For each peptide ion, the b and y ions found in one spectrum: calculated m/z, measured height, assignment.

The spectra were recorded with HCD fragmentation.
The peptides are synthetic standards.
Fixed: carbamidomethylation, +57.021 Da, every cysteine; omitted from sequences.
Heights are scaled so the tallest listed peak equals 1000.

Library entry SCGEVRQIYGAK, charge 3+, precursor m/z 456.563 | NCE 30
147.113 | 130 y1
218.150 | 40 y2
248.070 | 100 b2
275.171 | 90 y3
418.243 | 30 y7 2+
438.235 | 90 y4
467.777 | 230 y8 2+
532.298 | 60 y9 2+
551.319 | 10 y5
560.809 | 1000 y10 2+
640.824 | 250 y11 2+

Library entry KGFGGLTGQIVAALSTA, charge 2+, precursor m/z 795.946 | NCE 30
191.103 | 240 y2
278.135 | 140 y3
391.219 | 40 y4
423.727 | 80 b9 2+
447.235 | 20 b5
462.256 | 40 y5
480.269 | 320 b10 2+
529.803 | 660 b11 2+
533.293 | 50 y6
560.319 | 70 b6
565.322 | 1000 b12 2+
600.840 | 660 b13 2+
632.361 | 20 y7
657.382 | 100 b14 2+
661.367 | 50 b7
700.898 | 100 b15 2+
718.388 | 30 b8
751.422 | 20 b16 2+
846.447 | 210 b9
959.531 | 360 b10
1058.599 | 270 b11
1129.636 | 220 b12
1200.674 | 430 b13
1201.679 | 160 y13
1313.758 | 170 b14
1400.790 | 30 b15

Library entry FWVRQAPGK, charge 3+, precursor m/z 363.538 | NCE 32
147.113 | 600 y1
151.097 | 20 y3 2+
204.134 | 550 y2
301.187 | 1000 y3
328.696 | 80 y6 2+
334.155 | 90 b2
359.195 | 20 b5 2+
372.224 | 80 y4
378.230 | 830 y7 2+
433.223 | 10 b3
471.269 | 500 y8 2+
500.283 | 40 y5
589.325 | 50 b4
656.384 | 280 y6
717.383 | 30 b5
755.452 | 240 y7
788.420 | 30 b6

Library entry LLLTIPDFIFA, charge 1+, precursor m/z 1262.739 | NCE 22
441.307 | 70 b4
554.391 | 130 b5
709.356 | 1000 y6
913.539 | 90 b8
1026.623 | 120 b9
1173.692 | 80 b10

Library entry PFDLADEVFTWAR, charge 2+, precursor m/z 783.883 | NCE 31
175.119 | 60 y1
245.128 | 230 b2
246.156 | 50 y2
360.155 | 1000 b3
432.235 | 70 y3
473.239 | 180 b4
533.283 | 130 y4
544.277 | 130 b5
659.304 | 100 b6
680.352 | 270 y5
779.420 | 220 y6
788.346 | 60 b7
887.415 | 40 b8
908.462 | 260 y7
1023.489 | 550 y8
1094.526 | 660 y9
1207.611 | 280 y10
1322.638 | 490 y11
1469.706 | 170 y12

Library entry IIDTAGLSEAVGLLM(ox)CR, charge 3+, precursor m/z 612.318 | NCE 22
175.119 | 30 y1
227.175 | 200 b2
298.138 | 130 y4 2+
335.150 | 120 y2
342.202 | 50 b3
354.680 | 60 y5 2+
383.191 | 210 y6 2+
432.725 | 160 y7 2+
468.244 | 80 y8 2+
482.185 | 310 y3
514.287 | 40 b5
571.309 | 60 b6
576.281 | 30 y10 2+
595.269 | 500 y4
661.334 | 30 y12 2+
684.393 | 170 b7
708.353 | 170 y5
747.376 | 100 y14 2+
765.375 | 1000 y6
771.425 | 50 b8
804.890 | 110 y15 2+
864.443 | 190 y7
900.467 | 130 b9
935.480 | 80 y8
971.504 | 320 b10
1070.573 | 60 b11
1127.594 | 150 b12
1151.555 | 50 y10
1240.678 | 50 b13